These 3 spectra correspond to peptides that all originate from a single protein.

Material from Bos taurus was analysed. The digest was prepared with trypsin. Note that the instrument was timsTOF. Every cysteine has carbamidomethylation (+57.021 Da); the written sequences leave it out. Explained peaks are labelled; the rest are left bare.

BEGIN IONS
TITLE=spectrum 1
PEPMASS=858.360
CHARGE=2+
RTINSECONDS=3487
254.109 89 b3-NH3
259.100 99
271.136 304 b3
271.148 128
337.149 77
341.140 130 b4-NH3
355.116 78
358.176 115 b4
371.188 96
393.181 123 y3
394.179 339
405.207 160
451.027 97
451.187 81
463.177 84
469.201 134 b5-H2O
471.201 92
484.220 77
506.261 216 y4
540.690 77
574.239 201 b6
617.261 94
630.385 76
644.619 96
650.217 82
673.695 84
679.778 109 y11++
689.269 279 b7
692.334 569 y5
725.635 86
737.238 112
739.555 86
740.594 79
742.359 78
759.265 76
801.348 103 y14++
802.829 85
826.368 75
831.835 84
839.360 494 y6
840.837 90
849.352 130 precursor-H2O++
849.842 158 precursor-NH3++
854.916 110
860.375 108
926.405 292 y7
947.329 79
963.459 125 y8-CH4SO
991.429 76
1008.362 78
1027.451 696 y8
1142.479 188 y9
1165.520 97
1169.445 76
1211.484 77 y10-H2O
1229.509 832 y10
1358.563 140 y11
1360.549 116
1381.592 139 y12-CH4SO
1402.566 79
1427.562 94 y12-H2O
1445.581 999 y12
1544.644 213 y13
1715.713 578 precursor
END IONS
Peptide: NGVSESDTSM[+15.9949]WLDMK
How sure: very strong
Close rivals: none found

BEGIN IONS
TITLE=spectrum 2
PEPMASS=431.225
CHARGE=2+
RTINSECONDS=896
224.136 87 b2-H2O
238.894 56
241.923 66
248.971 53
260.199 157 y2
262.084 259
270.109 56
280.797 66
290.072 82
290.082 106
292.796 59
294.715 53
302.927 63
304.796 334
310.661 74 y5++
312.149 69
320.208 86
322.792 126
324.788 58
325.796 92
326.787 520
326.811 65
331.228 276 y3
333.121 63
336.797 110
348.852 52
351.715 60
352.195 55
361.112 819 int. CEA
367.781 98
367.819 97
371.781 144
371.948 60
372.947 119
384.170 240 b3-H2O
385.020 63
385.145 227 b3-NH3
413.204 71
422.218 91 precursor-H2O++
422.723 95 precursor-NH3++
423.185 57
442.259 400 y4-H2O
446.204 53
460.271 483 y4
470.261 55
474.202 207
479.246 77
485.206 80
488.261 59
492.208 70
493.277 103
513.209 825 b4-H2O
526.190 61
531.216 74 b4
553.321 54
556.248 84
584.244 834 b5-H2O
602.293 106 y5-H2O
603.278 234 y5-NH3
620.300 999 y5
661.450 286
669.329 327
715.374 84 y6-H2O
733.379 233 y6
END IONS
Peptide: QLCEALK
How sure: very strong
Close rivals: none found

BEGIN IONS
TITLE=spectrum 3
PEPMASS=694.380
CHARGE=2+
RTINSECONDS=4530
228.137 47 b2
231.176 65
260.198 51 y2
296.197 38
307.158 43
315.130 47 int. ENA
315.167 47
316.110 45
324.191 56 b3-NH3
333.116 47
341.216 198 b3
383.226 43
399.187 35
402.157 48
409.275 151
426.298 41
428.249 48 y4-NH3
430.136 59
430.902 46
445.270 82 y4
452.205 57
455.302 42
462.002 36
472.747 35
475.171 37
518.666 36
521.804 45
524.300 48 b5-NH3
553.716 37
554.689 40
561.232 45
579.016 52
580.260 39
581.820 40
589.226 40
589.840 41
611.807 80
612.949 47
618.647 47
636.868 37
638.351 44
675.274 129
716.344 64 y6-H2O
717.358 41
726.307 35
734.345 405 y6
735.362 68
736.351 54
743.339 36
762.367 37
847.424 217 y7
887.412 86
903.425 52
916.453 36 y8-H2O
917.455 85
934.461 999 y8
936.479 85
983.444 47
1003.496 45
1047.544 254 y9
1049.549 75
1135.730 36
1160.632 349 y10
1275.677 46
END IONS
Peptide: LNLLSLCENALK
How sure: very strong
Close rivals: none found

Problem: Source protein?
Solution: NACHT, LRR and PYD domains-containing protein 9 (NLRP9, Q288C4).

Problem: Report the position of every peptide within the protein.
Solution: NGVSESDTSMWLDMK (422-436), QLCEALK (709-715), LNLLSLCENALK (749-760).

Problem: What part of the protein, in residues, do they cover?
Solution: 34 of its 996 residues (3%).